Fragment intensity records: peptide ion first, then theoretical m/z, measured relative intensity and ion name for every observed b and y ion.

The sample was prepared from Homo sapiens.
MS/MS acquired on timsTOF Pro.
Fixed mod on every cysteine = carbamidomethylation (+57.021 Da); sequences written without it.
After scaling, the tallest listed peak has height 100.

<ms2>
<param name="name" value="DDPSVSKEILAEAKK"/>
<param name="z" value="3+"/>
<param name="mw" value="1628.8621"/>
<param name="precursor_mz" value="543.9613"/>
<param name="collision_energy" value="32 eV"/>
<mass>365.174 475.287 515.319 546.325 558.835 608.369 651.885 659.409 700.411 772.493 858.384 901.535 971.468 1029.630 1116.662</mass>
<y>71 100 76 90 56 38 50 33 68 45 63 47 50 45 32</y>
<assignment>"b7 2+" "y4" "y9 2+" "y5" "y10 2+" "y11 2+" "y12 2+" "y6" "y13 2+" "y7" "b8" "y8" "b9" "y9" "y10"</assignment>
</ms2>

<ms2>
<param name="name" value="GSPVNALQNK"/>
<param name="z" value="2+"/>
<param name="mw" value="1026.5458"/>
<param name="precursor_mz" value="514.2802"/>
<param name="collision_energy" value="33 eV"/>
<mass>341.182 389.214 502.298 573.336 687.378 883.500</mass>
<y>100 71 47 49 66 73</y>
<assignment>"b4" "y3" "y4" "y5" "y6" "y8"</assignment>
</ms2>

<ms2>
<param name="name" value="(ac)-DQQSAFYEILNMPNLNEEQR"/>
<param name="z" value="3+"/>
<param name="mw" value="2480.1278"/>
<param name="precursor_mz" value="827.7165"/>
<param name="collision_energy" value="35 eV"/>
<mass>432.220 500.246 565.767 572.231 675.306 679.330 719.299 788.390 882.363 999.485 1011.405 1124.490 1244.569 1470.737 1482.657</mass>
<y>56 33 60 53 29 48 65 37 36 100 44 39 21 5 38</y>
<assignment>"y3" "y8 2+" "y9 2+" "b5" "y5" "y11 2+" "b6" "y6" "b7" "y8" "b8" "b9" "y10" "y12" "b12"</assignment>
</ms2>

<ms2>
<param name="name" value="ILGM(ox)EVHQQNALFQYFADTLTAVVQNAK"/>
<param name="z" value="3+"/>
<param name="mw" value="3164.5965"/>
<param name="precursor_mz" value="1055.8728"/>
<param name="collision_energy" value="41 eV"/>
<mass>431.232 559.320 658.388 675.845 689.372 729.425 749.380 813.409 830.473 834.933 894.941 943.557 1166.562 1230.669 1237.599</mass>
<y>55 95 63 63 57 50 48 100 47 69 54 51 16 58 27</y>
<assignment>"b4" "y5" "y6" "b12 2+" "y13 2+" "y7" "b13 2+" "b14 2+" "y8" "y15 2+" "b15 2+" "y9" "b10" "y12" "b11"</assignment>
</ms2>

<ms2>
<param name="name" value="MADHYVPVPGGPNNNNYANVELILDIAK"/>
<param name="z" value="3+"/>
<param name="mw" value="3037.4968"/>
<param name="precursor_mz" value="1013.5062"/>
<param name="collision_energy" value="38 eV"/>
<mass>457.215 559.345 672.429 717.302 725.333 738.409 782.354 785.513 913.424 914.556 920.907 956.426 958.000 1013.624 1062.981 1063.547 1067.498 1124.519 1240.587 1335.615 1361.203 1449.658 1475.810 1703.896</mass>
<y>63 55 52 45 65 71 56 31 46 36 71 100 82 42 49 71 6 44 35 32 6 17 23 6</y>
<assignment>"b8 2+" "y5" "y6" "b6" "b14 2+" "y13 2+" "b15 2+" "y7" "b8" "y8" "b17 2+" "b18 2+" "y17 2+" "y9" "b20 2+" "y20 2+" "b10" "b11" "b23 2+" "b13" "y25 2+" "b14" "y13" "y15"</assignment>
</ms2>

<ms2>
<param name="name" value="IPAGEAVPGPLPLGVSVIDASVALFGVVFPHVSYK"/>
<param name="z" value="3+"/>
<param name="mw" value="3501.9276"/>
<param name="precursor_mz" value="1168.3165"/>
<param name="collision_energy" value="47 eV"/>
<mass>397.208 468.245 539.282 638.351 640.345 696.887 730.388 735.404 792.425 877.457 976.525 1068.080 1132.615 1279.683 1392.767 1433.299</mass>
<y>29 33 20 53 100 40 37 16 10 50 9 30 9 23 20 26</y>
<assignment>"y3" "b5" "b6" "b7" "y11 2+" "y12 2+" "y6" "b8" "b9" "y7" "y8" "y20 2+" "y10" "y11" "y12" "y28 2+"</assignment>
</ms2>

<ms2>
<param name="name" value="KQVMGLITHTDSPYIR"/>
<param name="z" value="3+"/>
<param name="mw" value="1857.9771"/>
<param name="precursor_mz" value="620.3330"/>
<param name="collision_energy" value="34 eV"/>
<mass>356.229 545.270 548.319 601.812 635.351 657.375 750.378 752.385 801.919 851.426 865.948 988.485</mass>
<y>40 75 20 100 67 7 39 52 56 49 60 14</y>
<assignment>"b3" "y9 2+" "y4" "y10 2+" "y5" "b6" "y6" "y13 2+" "y14 2+" "y7" "y15 2+" "y8"</assignment>
</ms2>